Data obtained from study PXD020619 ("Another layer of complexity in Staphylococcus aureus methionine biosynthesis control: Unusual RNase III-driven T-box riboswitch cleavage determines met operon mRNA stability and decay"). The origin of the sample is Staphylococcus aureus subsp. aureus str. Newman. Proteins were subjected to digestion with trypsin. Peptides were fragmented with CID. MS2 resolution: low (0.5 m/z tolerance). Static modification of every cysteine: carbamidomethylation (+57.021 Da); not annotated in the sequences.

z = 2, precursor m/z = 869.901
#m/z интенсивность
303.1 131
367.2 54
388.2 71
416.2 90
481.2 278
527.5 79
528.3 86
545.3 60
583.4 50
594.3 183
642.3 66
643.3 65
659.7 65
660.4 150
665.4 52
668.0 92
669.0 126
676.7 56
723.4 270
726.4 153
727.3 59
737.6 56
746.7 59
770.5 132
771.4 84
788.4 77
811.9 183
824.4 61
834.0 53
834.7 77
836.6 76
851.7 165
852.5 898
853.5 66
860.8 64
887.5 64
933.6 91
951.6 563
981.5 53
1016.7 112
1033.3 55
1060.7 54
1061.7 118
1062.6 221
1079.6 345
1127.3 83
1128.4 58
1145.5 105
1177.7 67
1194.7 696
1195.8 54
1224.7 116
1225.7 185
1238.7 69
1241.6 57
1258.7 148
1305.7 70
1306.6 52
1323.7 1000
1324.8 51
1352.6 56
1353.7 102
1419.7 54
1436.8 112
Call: MGNIEDQVEEINGYK
How sure: confident, 99%
PTMs: none; Theoretical neutral mass: 1737.7880 Da; Matched intensity: 72%; Protein: Alanine--tRNA ligase (alaS, A6QHF9); Residues: 760-774; Residues whose order the peaks leave open: M1-N3, G13-K15
Peak labels:
303.1	b3
367.2	y3
388.2	a4
416.2	b4
481.2	y4
528.3	b5-NH3
545.3	b5
594.3	y5
642.3	b6-H2O
660.4	b6
723.4	y6
770.5	b7-H2O
788.4	b7
852.5	y7
853.5	y7 M+1
887.5	b8
933.6	y8-H2O
951.6	y8
1016.7	b9
1061.7	y9-H2O
1062.6	y9-NH3
1079.6	y9
1145.5	b10
1177.7	y10-NH3
1194.7	y10
1195.8	y10 M+1
1241.6	b11-NH3
1258.7	b11
1305.7	y11-H2O
1323.7	y11
1324.8	y11 M+1
1419.7	y12-NH3
1436.8	y12